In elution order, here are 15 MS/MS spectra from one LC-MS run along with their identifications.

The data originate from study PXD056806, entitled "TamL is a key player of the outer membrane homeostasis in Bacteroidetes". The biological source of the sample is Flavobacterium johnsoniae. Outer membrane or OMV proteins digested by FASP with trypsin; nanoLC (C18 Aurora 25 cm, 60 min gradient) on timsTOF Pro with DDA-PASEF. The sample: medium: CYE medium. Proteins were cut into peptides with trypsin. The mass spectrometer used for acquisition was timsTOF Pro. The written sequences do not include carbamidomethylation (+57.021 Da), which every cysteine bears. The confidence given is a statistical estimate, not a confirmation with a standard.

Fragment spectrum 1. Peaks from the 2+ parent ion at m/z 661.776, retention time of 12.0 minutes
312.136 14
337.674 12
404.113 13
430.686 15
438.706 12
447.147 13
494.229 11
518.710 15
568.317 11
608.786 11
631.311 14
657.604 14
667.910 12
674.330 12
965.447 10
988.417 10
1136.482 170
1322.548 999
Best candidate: ADMESDRPMDR
Confidence in the match: 0.90
Other possibilities: -
Labelled peaks: 337.674: y5++ | 438.706: y7++ | 447.147: b4+ | 494.229: y8-H2O++ | 674.330: y5+ | 988.417: y8-NH3+ | 1136.482: y9+ | 1322.548: precursor+

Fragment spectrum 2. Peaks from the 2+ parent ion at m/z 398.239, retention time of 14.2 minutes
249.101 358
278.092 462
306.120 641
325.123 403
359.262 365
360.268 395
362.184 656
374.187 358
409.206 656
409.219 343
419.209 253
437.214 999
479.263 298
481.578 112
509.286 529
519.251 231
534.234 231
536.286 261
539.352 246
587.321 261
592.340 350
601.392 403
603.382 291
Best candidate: GHEIVLK
Confidence in the match: 0.90
Other possibilities: -
Labelled peaks: 306.120: b3-H2O+ | 359.262: y3+ | 409.219: a4+ | 419.209: b4-H2O+ | 437.214: b4+ | 479.263: internal HEIV | 536.286: b5+ | 601.392: y5+

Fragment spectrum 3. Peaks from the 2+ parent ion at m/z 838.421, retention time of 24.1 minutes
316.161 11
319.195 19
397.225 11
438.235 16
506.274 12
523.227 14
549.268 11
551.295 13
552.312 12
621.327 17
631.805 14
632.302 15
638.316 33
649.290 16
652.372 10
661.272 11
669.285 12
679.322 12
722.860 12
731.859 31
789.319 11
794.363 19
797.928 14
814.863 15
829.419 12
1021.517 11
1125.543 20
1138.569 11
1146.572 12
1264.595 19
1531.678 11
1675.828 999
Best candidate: VNSIHSQEELGYTAK
Confidence in the match: 0.90
Other possibilities: -
Labelled peaks: 319.195: y3+ | 551.295: b5+ | 631.805: y11++ | 632.302: y11++ isotope | 638.316: b6+ | 652.372: y6+ | 679.322: b12++ | 722.860: y13-H2O++ | 731.859: y13++ | 829.419: precursor-H2O++ | 1125.543: y10+ | 1675.828: precursor+

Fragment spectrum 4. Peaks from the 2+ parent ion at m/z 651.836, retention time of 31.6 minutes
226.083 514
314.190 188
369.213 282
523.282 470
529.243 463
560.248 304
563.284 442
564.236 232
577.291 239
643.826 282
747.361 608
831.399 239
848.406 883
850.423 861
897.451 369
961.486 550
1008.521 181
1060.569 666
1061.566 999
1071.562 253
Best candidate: NQVITETDLNR
Confidence in the match: 0.90
Other possibilities: -
Labelled peaks: 226.083: b2-NH3+ | 747.361: y6+ | 831.399: y7-NH3+ | 848.406: y7+ | 961.486: y8+ | 1060.569: y9+

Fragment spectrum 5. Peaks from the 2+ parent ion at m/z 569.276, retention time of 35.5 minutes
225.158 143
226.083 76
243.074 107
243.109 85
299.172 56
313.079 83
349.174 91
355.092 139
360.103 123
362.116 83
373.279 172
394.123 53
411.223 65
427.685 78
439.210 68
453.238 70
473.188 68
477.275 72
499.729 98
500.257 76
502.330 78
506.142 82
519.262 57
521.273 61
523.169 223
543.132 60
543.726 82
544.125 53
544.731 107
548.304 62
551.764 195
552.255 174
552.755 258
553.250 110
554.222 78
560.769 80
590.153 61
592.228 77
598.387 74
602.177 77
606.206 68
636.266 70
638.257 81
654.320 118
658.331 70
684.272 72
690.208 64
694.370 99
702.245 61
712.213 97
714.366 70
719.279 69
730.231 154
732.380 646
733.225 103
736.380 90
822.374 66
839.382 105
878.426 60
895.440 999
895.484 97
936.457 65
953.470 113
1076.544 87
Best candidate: NQYDDEILK
Confidence in the match: 0.99
Other possibilities: -
Labelled peaks: 226.083: b2-NH3+ | 243.109: b2+ | 360.103: internal DDE | 373.279: y3+ | 394.123: internal YDD | 473.188: internal DDEI | 502.330: y4+ | 523.169: internal YDDE | 560.769: precursor-NH3++ | 714.366: y6-H2O+ | 732.380: y6+ | 878.426: y7-NH3+ | 895.440: y7+

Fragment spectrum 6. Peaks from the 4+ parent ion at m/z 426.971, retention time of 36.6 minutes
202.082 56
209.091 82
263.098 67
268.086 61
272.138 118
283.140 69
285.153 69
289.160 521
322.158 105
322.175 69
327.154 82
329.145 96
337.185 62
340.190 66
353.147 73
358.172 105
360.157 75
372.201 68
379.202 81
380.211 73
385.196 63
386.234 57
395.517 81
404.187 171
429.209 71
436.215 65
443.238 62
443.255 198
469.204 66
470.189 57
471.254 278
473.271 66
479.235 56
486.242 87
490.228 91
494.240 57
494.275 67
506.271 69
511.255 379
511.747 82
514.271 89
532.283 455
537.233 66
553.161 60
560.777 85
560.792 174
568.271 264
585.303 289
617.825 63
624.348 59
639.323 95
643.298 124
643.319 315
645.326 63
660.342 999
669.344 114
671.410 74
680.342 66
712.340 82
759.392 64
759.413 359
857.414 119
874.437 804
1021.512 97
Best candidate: GKDGINVFDVQKDNR
Confidence in the match: 0.99
Other possibilities: -
Labelled peaks: 272.138: y2-NH3+ | 283.140: b3-H2O+ | 289.160: y2+ | 322.158: y5-NH3++ | 358.172: b4+ | 380.211: y6++ | 404.187: y3+ | 429.209: y7-NH3++ | 471.254: b5+ | 490.228: internal FDVQ | 511.255: y8++ | 514.271: y4-H2O+ | 532.283: y4+ | 560.792: y9++ | 568.271: b6-NH3+ | 585.303: b6+ | 617.825: y10++ | 643.319: y5-NH3+ | 660.342: y5+ | 759.413: y6+ | 857.414: y7-NH3+ | 874.437: y7+ | 1021.512: y8+

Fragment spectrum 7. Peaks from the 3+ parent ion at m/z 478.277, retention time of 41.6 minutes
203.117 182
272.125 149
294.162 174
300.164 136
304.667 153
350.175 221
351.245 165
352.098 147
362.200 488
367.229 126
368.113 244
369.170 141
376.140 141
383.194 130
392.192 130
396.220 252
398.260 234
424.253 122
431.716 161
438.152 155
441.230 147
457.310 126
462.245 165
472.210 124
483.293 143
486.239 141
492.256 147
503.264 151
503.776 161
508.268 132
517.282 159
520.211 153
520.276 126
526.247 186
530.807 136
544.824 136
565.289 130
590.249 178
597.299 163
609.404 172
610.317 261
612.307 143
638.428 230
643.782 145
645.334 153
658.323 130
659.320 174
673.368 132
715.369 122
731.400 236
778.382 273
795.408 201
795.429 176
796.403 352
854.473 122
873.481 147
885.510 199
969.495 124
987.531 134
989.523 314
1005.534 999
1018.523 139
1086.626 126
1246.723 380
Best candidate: SVLKPIGQTFTNK
Confidence in the match: 0.90
Other possibilities: -
Labelled peaks: 362.200: y3+ | 396.220: internal PIGQ | 503.264: y9++ | 610.317: y5+ | 638.428: b6+ | 778.382: y7-NH3+ | 795.408: y7+ | 987.531: y9-H2O+ | 1005.534: y9+ | 1246.723: y11+

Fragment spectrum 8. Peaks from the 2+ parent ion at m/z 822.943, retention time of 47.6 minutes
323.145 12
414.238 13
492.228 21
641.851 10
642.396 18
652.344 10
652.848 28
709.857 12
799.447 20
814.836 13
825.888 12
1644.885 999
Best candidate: IIDATAGRLELEESK
Confidence in the match: 0.90
Other possibilities: -
Labelled peaks: 492.228: y4+ | 641.851: b12++ | 652.344: y12++ | 709.857: y13++ | 1644.885: precursor+

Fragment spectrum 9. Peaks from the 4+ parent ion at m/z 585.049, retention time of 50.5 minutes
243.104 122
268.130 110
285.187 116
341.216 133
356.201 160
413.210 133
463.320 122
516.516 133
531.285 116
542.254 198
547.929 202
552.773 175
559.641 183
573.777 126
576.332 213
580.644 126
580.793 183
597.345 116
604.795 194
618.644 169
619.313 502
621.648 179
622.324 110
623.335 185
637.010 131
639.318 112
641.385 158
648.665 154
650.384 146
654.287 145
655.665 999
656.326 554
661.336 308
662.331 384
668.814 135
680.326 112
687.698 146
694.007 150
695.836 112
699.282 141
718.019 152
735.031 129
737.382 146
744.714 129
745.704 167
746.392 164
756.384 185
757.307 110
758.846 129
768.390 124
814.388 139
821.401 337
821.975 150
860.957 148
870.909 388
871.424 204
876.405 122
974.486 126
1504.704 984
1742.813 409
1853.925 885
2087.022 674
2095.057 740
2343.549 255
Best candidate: AGNLQIVHNNFTDREPQLDR
Confidence in the match: 0.90
Other possibilities: -
Labelled peaks: 243.104: b3+ | 341.216: internal QIV | 413.210: internal GNLQ | 531.285: y4+ | 547.929: y13+++ | 580.793: precursor-NH3++++ | 597.345: b6+ | 618.644: y15+++ | 661.336: y16+++ | 695.836: y11++ | 821.401: y13++ | 870.909: y14++ | 1504.704: y12+ | 1853.925: y15+ | 2095.057: y17+

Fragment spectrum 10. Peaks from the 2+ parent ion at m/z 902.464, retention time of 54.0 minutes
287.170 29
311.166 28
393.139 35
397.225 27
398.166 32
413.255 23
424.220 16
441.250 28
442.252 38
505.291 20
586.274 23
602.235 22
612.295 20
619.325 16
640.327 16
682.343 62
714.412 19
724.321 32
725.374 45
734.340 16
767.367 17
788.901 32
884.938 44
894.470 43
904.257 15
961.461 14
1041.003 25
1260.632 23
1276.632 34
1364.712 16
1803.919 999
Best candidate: GGLNVSTLTNIDDNRSK
Confidence in the match: 0.90
Other possibilities: -
Labelled peaks: 424.220: b5-NH3+ | 441.250: b5+ | 612.295: b7-NH3+ | 619.325: y5+ | 682.343: y12++ | 725.374: b8-NH3+ | 734.340: y6+ | 788.901: y14++ | 961.461: y8+ | 1276.632: y11+ | 1803.919: precursor+

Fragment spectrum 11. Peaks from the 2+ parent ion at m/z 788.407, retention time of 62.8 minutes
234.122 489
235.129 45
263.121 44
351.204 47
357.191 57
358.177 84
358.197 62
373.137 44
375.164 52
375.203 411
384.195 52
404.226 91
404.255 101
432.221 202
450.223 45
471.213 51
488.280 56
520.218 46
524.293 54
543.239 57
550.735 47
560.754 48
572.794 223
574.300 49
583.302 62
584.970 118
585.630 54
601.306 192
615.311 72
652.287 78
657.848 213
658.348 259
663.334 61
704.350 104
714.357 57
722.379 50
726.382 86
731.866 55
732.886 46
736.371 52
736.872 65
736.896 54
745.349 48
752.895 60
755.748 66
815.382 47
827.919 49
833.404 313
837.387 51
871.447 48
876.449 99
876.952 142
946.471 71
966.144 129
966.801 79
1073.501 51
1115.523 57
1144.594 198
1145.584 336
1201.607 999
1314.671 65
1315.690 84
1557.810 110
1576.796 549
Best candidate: NFLGPTLENEGLGSK
Confidence in the match: 0.99
Other possibilities: -
Labelled peaks: 234.122: a2+ | 357.191: b3-H2O+ | 358.177: b3-NH3+ | 373.137: internal ENE | 375.203: b3+ | 404.226: a4+ | 404.255: y4+ | 432.221: b4+ | 572.794: y11++ | 601.306: y12++ | 657.848: y13++ | 658.348: y13++ isotope | 704.350: y7+ | 722.379: y14-H2O++ | 726.382: b7-NH3+ | 815.382: y8-H2O+ | 833.404: y8+ | 946.471: y9+ | 1115.523: b10+ | 1144.594: y11+ | 1201.607: y12+ | 1314.671: y13+

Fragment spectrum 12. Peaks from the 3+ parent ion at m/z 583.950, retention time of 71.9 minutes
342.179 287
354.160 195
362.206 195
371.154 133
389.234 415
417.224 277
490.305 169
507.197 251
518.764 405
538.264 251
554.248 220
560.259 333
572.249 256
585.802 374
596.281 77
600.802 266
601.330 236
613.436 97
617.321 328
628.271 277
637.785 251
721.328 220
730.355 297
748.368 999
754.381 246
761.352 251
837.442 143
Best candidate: EIEEATSLEMPMLEK
Confidence in the match: 0.90
Other possibilities: -
Labelled peaks: 354.160: b3-H2O+ | 389.234: y3+ | 554.248: b5-H2O+ | 572.249: b5+ | 617.321: y5+ | 730.355: y6-H2O+ | 748.368: y6+

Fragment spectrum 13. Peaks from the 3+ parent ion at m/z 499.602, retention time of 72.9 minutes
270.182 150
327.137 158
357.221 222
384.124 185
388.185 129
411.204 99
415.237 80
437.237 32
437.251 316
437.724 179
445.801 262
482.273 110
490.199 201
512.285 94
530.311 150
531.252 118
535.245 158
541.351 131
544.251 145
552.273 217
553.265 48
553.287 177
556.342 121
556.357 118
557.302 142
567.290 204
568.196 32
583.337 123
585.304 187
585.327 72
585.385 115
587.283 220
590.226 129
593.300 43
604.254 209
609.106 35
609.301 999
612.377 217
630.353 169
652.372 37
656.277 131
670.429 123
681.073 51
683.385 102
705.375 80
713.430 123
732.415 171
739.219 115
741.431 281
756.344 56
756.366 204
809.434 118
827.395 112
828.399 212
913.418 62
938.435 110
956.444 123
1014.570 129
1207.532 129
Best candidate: IKWIEAFGDYVR
Confidence in the match: 0.99
Other possibilities: -
Labelled peaks: 437.251: y3+ | 535.245: y4-NH3+ | 541.351: b4+ | 552.273: y4+ | 609.301: y5+ | 652.372: b5-H2O+ | 713.430: a6+ | 741.431: b6+ | 756.366: y6+ | 827.395: y7+ | 938.435: y8-H2O+ | 956.444: y8+

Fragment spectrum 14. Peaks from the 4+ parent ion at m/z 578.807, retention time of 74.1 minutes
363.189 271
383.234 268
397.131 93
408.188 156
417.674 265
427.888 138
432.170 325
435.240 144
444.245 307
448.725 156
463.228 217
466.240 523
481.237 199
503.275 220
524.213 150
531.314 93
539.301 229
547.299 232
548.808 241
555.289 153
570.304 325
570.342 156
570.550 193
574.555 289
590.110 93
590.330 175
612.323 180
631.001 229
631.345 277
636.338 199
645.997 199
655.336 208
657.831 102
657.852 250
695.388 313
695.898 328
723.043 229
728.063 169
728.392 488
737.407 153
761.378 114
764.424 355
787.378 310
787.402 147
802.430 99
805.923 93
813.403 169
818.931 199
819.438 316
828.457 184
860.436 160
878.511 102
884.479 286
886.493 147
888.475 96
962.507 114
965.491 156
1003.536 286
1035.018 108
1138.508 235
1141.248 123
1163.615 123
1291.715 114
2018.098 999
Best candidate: MYHLLEHVGTKPNVFYHVK
Confidence in the match: 0.90
Other possibilities: -
Labelled peaks: 383.234: y3+ | 432.170: b3+ | 574.555: precursor-NH3++++ | 655.336: b11++ | 787.378: b6+ | 818.931: y14-H2O++ | 819.438: y14-H2O++ isotope | 884.479: y15++ | 965.491: b16++ | 1003.536: y8+ | 2018.098: y17+

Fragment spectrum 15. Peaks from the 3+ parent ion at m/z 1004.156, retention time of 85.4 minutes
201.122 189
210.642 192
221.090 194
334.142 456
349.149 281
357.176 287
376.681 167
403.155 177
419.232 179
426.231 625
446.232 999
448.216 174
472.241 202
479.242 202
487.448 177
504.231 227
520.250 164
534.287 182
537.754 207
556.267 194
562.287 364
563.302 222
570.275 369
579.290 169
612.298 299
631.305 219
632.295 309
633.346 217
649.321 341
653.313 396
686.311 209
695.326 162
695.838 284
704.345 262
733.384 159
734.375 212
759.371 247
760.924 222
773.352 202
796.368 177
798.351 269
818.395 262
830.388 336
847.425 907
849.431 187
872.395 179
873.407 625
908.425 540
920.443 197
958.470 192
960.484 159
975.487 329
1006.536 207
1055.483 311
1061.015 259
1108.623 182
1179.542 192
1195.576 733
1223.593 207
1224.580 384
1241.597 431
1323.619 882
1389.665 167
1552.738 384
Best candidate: YSTPLSQMFSVFADLGAGYQNTSVNNAK
Confidence in the match: 0.90
Other possibilities: -
Labelled peaks: 201.122: y2-NH3+ | 334.142: b3-H2O+ | 349.149: internal GYQ | 357.176: internal ADLG | 446.232: y4+ | 479.242: y9-H2O++ | 562.287: b5+ | 631.305: b6-H2O+ | 649.321: b6+ | 653.313: y13-H2O++ | 704.345: internal PLSQMF | 733.384: y7+ | 759.371: b7-H2O+ | 830.388: y8-NH3+ | 847.425: y8+ | 908.425: b8+ | 958.470: y9-NH3+ | 975.487: y9+ | 1055.483: b9+ | 1195.576: y11+ | 1223.593: b11-H2O+ | 1224.580: b11-NH3+ | 1241.597: b11+ | 1323.619: y13+